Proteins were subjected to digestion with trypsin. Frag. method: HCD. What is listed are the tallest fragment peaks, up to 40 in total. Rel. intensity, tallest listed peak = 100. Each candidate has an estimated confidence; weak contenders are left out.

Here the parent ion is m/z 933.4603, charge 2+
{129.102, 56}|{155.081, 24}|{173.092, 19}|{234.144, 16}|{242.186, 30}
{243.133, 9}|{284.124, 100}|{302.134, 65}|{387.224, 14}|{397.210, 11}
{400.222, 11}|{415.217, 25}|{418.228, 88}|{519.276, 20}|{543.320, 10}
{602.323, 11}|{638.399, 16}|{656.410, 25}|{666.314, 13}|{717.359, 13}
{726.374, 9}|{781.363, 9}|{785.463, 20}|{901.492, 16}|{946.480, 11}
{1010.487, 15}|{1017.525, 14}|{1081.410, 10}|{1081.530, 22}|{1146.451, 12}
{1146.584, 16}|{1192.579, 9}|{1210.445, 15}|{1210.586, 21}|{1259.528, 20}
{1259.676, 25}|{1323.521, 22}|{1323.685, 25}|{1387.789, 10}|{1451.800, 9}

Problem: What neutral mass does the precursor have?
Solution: Neutral mass: 1864.906 Da; formula: (m/z − 1.00728) × 2.

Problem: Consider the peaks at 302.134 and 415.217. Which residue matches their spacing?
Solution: The peaks are 113.083 apart, matching leucine or isoleucine (L/I) with residue mass 113.084.

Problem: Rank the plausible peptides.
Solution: {"ATELKLEATQDM[Oxidation]TPSSK": "99%"}

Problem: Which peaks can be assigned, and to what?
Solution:
ion	m/z
y1-18	129.102
b2-18	155.081
b2	173.092
y2	234.144
int(LK)	242.186
int(EL)	243.133
b3-18	284.124
b3	302.134
a4	387.224
b4-18	397.210
y4-18	400.222
b4	415.217
y4	418.228
y5	519.276
y6	666.314

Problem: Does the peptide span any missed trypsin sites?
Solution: No cut occurred after K5, so the count is 1.